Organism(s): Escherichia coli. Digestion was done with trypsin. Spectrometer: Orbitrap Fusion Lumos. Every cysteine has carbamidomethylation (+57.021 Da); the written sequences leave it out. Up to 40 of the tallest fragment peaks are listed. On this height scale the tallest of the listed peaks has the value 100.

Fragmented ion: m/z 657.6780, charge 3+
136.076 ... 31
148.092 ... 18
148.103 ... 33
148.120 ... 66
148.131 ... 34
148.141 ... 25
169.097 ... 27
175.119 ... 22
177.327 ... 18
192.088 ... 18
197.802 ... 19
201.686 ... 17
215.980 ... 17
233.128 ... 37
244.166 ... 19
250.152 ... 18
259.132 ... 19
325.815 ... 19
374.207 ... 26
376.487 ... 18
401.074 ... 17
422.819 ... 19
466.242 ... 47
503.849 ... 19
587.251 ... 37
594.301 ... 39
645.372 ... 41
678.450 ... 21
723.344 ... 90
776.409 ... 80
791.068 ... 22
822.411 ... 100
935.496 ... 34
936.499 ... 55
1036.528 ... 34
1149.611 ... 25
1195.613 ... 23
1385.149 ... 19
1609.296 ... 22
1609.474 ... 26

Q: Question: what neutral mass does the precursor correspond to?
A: 1970.012 Da = 3 × (m/z − 1.00728).

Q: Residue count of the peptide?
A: It contains 17 residues.

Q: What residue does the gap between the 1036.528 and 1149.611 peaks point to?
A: Gap: 113.083 | Match: leucine or isoleucine (L/I) | Residue mass: 113.084

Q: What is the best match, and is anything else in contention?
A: KNFALAMPYLVEQGFSR (confident, 99%)

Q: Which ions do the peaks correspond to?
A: 822.41 [y(7)] | 723.34 [y(6)] | 776.41 [b(7)] | 466.24 [y(4)] | 645.37 [b(6)] | 594.30 [y(5)] | 935.50 [y(8)] | 1036.53 [b(9)] | 136.08 [Imm-Y] | 374.21 [int. PYL] | 1149.61 [b(10)] | 1195.61 [y(10)] | 175.12 [y(1)]

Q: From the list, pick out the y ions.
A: y1, y4, y5, y6, y7, y8 and y10.

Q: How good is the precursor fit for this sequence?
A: Error +1.9 ppm vs. calculated m/z 657.6767.

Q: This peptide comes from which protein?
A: Glycerol-3-phosphate transporter (glpT, P08194), residues 46 to 62.

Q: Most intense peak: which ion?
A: m/z 822.411 is identified as y(7), representing the last 7 residues (VEQGFSR), charge 1+.